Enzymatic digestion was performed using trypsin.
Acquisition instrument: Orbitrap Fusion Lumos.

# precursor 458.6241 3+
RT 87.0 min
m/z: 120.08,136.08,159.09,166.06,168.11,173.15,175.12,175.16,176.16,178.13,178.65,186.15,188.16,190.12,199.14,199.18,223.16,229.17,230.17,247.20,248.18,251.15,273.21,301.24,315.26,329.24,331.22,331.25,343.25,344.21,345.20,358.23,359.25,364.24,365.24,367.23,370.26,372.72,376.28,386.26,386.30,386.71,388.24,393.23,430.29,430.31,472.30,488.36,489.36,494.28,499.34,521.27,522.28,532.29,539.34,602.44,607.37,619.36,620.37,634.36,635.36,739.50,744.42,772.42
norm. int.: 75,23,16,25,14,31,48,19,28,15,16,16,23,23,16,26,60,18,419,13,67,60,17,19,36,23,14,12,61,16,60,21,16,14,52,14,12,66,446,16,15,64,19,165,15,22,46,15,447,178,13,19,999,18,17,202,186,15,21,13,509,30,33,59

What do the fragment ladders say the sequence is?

At charge 3+, a precursor m/z of 458.6241 gives a neutral mass of 1372.850 Da.

The y ions, taken from the C-terminus, build up from water plus a proton (19.018):
y1 376.28: +357.26 = K(+229.16)
y2 489.36: +113.08 = L/I
y3 602.44: +113.08 = L/I
y4 739.50: +137.06 = H
From the final y ion to the full peptide (MH+): 634.36 = a gap that this step does not resolve

With a proton (1.007) as the starting point, the b ladder from the N-terminus reads:
b1 393.23: +392.22 = Y with the terminal +229.16
b2 522.28: +129.05 = E
b3 635.36: +113.08 = L/I
b4 772.42: +137.06 = H
MH+ - H2O - last b ion: 583.43 = a gap that this step does not resolve

The peptide that matches is [TMT6plex]-YEIHLIK[TMT6plex], with a calculated mass of 1372.848 Da. Telling L from I takes more than these masses.

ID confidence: confident
Assigned peaks:
136.08  immonium Y
223.16  int(IH-CO)
230.17  cleaved tag
251.15  int(IH)
359.25  y1-NH3
364.24  int(IHL)
365.24  a1
370.26  y4^2+
376.28  y1
386.71  b4^2+
393.23  b1
489.36  y2
494.28  a2
522.28  b2
602.44  y3
607.37  a3
635.36  b3
739.50  y4
744.42  a4
772.42  b4